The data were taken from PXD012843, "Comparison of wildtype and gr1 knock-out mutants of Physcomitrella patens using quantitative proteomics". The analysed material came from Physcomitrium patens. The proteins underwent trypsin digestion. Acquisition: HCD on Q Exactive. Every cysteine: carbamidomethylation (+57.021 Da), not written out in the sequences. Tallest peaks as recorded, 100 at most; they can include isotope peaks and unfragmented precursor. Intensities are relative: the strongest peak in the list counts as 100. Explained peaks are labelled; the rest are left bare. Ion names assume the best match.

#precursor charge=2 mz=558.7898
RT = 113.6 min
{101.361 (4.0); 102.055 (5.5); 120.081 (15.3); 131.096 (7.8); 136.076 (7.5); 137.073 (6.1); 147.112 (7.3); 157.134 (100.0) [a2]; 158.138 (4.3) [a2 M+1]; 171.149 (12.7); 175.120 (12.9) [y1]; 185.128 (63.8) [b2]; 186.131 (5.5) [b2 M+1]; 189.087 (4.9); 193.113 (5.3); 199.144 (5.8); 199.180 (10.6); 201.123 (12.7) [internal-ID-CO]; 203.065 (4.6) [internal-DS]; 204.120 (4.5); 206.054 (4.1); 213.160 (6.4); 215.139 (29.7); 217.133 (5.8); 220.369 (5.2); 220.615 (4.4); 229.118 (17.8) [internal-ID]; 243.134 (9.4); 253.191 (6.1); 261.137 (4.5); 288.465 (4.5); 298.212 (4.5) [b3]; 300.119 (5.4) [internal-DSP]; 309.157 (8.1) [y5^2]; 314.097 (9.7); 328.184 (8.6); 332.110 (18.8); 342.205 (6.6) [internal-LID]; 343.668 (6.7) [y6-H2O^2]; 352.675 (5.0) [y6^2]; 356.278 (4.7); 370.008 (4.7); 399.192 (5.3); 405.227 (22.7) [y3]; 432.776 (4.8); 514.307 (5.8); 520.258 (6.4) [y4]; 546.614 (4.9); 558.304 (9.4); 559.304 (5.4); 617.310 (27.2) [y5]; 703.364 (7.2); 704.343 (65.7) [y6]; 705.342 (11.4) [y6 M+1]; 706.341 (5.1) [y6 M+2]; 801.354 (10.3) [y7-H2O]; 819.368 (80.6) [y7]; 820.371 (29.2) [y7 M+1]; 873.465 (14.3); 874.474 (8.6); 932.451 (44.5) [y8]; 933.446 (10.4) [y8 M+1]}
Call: ALIDSPDMVR, 99%
Mods: none; Chemical formula: C47H81N13O16S; Precursor error: +0.5 ppm; Backbone bonds with an ion: 7 of 9; Observed mass: 1115.565 Da; Order not fixed by the main ion series: A1-L2, M8-V9